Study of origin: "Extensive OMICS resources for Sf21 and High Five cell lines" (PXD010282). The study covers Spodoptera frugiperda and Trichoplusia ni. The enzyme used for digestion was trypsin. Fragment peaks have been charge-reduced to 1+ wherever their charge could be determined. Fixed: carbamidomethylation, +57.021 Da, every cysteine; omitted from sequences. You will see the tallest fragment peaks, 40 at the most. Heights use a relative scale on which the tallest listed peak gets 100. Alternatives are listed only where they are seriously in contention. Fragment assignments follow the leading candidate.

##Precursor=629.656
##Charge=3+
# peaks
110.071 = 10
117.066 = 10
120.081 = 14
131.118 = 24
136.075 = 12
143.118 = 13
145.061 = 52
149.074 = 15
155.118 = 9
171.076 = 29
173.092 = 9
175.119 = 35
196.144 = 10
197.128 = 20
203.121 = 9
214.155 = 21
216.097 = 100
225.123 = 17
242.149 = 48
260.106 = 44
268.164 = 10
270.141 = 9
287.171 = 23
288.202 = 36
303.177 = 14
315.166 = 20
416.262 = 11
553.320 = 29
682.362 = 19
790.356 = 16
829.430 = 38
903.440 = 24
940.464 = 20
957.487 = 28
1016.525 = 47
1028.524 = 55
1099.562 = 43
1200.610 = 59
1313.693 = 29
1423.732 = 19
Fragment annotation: y1 at 175.12 | y2 at 303.18 | y3 at 416.26 | y4 at 553.32 | y5 at 682.36 | y6 at 829.43 | y7 at 957.49 | y8 at 1028.52 | y9 at 1099.56 | y10 at 1200.61 | y11 at 1313.69 | b2 at 145.06 | b3 at 216.10 | b4 at 315.17 | y7-NH3 at 940.46 | y12-H2O at 1423.73 | a2 at 117.07 | a4 at 287.17 | int. TA at 173.09 | int. QL-CO at 214.16 | int. QL at 242.15 | int. MQ at 260.11 | Imm-H at 110.07 | Imm-F at 120.08
Candidate: SGAVMQLTAAQFEHLQR [very high]
Calculated mass: 1885.9469 Da
Matched intensity: 71%
Observed mass: 1885.946 Da